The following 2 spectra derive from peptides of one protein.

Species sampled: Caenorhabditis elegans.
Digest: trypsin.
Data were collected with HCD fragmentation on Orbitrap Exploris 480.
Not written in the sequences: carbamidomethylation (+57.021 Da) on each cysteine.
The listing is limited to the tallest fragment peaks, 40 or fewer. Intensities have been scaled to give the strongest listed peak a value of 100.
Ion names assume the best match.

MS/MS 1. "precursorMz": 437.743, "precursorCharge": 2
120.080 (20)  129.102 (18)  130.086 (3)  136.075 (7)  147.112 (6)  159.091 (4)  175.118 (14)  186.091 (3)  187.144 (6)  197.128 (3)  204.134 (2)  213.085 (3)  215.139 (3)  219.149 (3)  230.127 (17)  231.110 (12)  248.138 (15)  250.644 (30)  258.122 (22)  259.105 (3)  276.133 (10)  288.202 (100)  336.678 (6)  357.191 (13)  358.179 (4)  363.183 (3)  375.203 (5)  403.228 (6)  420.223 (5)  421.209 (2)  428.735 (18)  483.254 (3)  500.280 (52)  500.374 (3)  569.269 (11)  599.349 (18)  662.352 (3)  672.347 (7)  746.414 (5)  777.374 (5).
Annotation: 175.118 -> y1 +R | 288.202 -> y2 +I | 403.228 -> y3 +D | 500.280 -> y4 +P | 250.644 -> y4 2+ | 599.349 -> y5 +V | 746.414 -> y6 +F | 276.133 -> b2 +QF | 375.203 -> b3 +V | 483.254 -> y4-NH3 | 258.122 -> b2-H2O | 259.105 -> b2-NH3 | 357.191 -> b3-H2O | 358.179 -> b3-NH3 | 569.269 -> b5-H2O | 248.138 -> a2 | 428.735 -> prec-H2O 2+ | 197.128 -> internal-VP | 213.085 -> internal-PD | 120.080 -> Imm-F
Candidates, best first: {"QFVPDIR": "99%"}

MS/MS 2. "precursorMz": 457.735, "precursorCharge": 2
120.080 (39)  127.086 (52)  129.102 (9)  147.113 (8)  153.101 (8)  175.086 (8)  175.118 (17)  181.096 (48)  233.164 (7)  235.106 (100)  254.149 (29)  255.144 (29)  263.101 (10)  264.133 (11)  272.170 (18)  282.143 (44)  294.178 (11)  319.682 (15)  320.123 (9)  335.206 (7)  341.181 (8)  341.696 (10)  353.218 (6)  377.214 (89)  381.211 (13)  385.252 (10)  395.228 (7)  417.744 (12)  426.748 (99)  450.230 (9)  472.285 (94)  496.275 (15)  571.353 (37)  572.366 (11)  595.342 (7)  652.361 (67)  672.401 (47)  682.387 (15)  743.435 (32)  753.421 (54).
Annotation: 147.113 -> y1 +K | 294.178 -> y2 +F | 395.228 -> y3 +T | 496.275 -> y4 +T | 595.342 -> y5 +V | 652.361 -> y6 +G | 263.101 -> b2 +DF | 320.123 -> b3 +G | 129.102 -> y1-H2O | 377.214 -> y3-H2O | 235.106 -> a2 | 120.080 -> Imm-F
Candidates, best first: {"DFGVTTFK": "99%"}

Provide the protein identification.
Dynactin subunit 4 (dnc-4, Q18194).

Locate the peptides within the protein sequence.
DFGVTTFK (250-257), QFVPDIR (266-272).

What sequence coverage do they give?
Sequence coverage: 15/413 residues, 4%.